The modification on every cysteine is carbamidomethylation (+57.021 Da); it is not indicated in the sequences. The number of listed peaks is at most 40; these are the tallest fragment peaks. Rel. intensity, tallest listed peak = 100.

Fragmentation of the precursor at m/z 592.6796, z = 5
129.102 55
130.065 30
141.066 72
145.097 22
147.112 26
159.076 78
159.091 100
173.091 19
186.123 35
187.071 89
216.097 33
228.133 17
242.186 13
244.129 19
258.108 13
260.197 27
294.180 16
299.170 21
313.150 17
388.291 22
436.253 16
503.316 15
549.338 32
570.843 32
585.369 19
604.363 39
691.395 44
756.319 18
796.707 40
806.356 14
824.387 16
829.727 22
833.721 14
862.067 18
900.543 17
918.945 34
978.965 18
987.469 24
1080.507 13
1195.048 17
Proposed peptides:
- ADATNVNNWHWTERDASNWSTDKLK, probability 99%
Mods: none | Monoisotopic mass: 2958.3645 Da | Error: -1.0 ppm | Share of listed intensity explained: 64% | Cleavages seen: 13 of 24 | Source protein: Activator of 90 kDa heat shock protein ATPase homolog 1 (AHSA1, O95433) | Taxon: Homo sapiens | Residues whose order the peaks leave open: A1-D2, T4-N5, W11-W19
What each peak is: y1-H2O (129.102); internal AT-CO (145.097); y1 (147.112); a2 (159.076); immonium W (159.091); internal AT (173.091); b2 (187.071); internal TN (216.097); y2-H2O (242.186); internal DK (244.129); b3 (258.108); y2 (260.197); y3 (388.291); y4 (503.316); y5 (604.363); y6 (691.395); y19³⁺ (796.707); y20³⁺ (829.727); y15²⁺ (918.945); y16-NH3²⁺ (978.965); y16²⁺ (987.469); y17²⁺ (1080.507)

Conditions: This sample is of Homo sapiens origin. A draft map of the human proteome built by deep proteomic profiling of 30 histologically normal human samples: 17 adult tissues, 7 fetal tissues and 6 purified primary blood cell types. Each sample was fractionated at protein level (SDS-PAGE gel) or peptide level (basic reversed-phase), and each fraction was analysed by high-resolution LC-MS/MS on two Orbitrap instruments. The sample: clinical group: histologically normal; time: fetal; material: testis; extract: basic reversed-phase peptide fractionation; method: basic reversed-phase fractionation, LTQ Orbitrap Elite; fraction: 04. Enzymatic digestion was performed using trypsin. Fragmented by HCD.